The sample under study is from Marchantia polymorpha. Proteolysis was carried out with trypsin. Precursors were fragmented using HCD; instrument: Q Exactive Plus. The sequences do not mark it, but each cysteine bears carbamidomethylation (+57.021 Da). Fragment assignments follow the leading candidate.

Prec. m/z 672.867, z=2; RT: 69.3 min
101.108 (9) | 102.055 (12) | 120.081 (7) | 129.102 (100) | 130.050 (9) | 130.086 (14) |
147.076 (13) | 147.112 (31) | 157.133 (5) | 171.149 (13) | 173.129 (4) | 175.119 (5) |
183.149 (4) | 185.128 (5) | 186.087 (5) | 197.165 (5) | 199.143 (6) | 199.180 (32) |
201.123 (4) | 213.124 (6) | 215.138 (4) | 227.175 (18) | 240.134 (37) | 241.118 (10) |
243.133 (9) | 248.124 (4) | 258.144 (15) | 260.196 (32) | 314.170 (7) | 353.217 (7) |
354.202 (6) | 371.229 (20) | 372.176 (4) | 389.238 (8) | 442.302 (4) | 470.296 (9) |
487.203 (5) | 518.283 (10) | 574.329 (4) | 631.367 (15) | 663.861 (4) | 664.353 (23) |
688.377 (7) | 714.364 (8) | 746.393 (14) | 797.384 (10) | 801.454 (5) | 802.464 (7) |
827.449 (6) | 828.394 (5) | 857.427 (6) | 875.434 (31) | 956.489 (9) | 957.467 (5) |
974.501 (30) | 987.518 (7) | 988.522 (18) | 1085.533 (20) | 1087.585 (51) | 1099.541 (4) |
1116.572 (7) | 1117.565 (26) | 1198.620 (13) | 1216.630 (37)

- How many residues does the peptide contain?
  Residues: 11.

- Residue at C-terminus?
  Lysine [K].

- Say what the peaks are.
  101.11: a1
102.06: Imm-E
129.10: y1-18
130.09: y1-17
147.11: y1
215.14: internal EL-28
240.13: b2-18
241.12: b2-17
243.13: internal EL
258.14: b2
260.20: y2
353.22: b3-18
354.20: b3-17
371.23: b3
372.18: internal IEE
389.24: y3
442.30: a4
470.30: b4
487.20: internal EDIE
518.28: y4
631.37: y5
663.86: precursor-18^2+
664.35: precursor-17^2+
714.36: b6
746.39: y6
827.45: b7
857.43: y7-18
875.43: y7
956.49: b8
957.47: y8-17
974.50: y8
1085.53: b9
1087.59: y9
1198.62: b10
1216.63: y10

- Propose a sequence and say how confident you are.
  #1 KELVEDIEELK: firm, 99%